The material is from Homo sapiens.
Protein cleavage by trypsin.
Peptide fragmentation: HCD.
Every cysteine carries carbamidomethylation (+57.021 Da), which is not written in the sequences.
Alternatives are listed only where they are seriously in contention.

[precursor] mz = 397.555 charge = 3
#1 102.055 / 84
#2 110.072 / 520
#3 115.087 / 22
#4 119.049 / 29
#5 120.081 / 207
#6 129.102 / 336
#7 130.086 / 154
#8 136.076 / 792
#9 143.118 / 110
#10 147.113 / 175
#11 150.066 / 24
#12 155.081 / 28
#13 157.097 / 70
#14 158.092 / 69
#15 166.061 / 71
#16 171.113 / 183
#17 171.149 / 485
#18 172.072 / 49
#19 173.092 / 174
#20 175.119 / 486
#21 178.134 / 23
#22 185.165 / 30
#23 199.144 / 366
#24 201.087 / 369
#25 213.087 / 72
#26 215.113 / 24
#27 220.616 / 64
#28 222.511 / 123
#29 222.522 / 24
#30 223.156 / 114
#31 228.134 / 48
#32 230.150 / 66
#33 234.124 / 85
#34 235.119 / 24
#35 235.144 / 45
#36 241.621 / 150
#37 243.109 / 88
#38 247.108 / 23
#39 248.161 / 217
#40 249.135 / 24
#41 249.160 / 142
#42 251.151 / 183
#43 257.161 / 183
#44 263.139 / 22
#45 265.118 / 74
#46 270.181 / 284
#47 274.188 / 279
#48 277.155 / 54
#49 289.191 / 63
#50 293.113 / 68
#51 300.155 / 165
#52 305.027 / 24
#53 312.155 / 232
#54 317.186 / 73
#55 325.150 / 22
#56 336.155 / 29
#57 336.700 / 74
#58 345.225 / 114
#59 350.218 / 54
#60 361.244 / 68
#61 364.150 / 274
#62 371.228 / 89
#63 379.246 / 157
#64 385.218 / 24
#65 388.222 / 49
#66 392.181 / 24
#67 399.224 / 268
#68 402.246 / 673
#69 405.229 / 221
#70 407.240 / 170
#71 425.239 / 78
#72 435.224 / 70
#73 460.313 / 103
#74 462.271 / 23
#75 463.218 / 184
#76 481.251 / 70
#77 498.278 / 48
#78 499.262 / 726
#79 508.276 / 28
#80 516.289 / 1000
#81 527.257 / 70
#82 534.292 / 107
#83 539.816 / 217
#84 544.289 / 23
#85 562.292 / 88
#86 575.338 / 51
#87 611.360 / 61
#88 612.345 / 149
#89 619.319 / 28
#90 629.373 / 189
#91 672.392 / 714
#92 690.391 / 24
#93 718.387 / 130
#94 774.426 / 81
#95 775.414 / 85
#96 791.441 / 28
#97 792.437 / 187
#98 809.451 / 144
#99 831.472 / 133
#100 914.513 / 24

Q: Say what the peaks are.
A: 102.055 [E immonium]; 136.076 [Y immonium]; 143.118 [internal VA-28]; 158.092 [y1-17]; 171.113 [internal VA]; 171.149 [a2]; 172.072 [internal NG]; 173.092 [internal AE-28]; 175.119 [y1]; 199.144 [b2]; 201.087 [internal AE]; 228.134 [internal LN]; 243.109 [internal NGA]; 249.160 [internal YL-28]; 257.161 [y2-17]; 265.118 [internal EY-28]; 270.181 [b3]; 274.188 [y2]; 277.155 [internal YL]; 293.113 [internal EY]; 300.155 [internal VAE]; 345.225 [y3]; 364.150 [internal AEY]; 371.228 [a4]; 385.218 [y4-17]; 399.224 [b4]; 402.246 [y4]; 463.218 [internal VAEY]; 499.262 [y5-17]; 516.289 [y5]; 534.292 [a5]; 562.292 [b5]; 612.345 [y6-17]; 629.373 [y6]; 775.414 [y7-17]; 792.437 [y7]

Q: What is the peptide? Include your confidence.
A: VVAEYLNGAVR
How sure: confident

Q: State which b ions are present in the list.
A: b2, b3, b4 and b5.

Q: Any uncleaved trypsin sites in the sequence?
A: It has none.